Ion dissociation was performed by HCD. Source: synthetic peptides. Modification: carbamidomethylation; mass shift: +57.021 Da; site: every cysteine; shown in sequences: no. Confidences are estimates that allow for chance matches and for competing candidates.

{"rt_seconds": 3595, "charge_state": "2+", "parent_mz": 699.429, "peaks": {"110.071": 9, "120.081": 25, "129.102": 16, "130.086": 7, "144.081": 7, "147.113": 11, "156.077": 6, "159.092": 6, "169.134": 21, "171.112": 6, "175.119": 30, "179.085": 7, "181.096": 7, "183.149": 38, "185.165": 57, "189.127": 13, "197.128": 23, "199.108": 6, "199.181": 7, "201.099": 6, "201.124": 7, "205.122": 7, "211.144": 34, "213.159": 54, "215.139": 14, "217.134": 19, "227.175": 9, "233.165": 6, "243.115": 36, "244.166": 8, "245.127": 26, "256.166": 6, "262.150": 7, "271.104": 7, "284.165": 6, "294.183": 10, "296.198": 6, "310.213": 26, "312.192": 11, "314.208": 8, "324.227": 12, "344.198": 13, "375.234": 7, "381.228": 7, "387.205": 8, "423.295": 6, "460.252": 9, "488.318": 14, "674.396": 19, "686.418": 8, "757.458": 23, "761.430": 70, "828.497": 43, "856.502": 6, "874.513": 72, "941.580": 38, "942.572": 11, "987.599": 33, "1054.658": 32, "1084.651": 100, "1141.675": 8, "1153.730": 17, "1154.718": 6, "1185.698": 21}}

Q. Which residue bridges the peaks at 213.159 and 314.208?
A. Gap of 101.049 observed, consistent with residue mass 101.048 for threonine (T).

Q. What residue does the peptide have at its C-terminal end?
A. Arginine, R.

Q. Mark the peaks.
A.
immonium W 159.09
internal-TP-28 171.11
y1 175.12
internal-TP-18 181.10
internal-PL-28 183.15
a2 185.17
internal-LT-18 197.13
internal-TP 199.11
internal-LL-28 199.18
internal-LS 201.12
internal-PL 211.14
b2 213.16
internal-LT 215.14
internal-LL 227.18
y2-17 245.13
y2 262.15
internal-LTP-18 294.18
b3-18 296.20
internal-LTP 312.19
b3 314.21
internal-PLL 324.23
y3 375.23
internal-LSW 387.21
y4 488.32
y5 674.40
y6 761.43
y7-18 856.50
y7 874.51
y8 987.60
y9 1084.65
y10 1185.70

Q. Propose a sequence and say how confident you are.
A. VLTPLLSWLLSR (0.99)

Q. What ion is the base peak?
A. m/z 1084.651 is y9: the last 9 residues (PLLSWLLSR), charge 1+.

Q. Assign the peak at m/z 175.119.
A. What appears at m/z 175.119 is y1, namely the last residue (R), charge 1+.

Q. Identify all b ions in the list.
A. b2 and b3.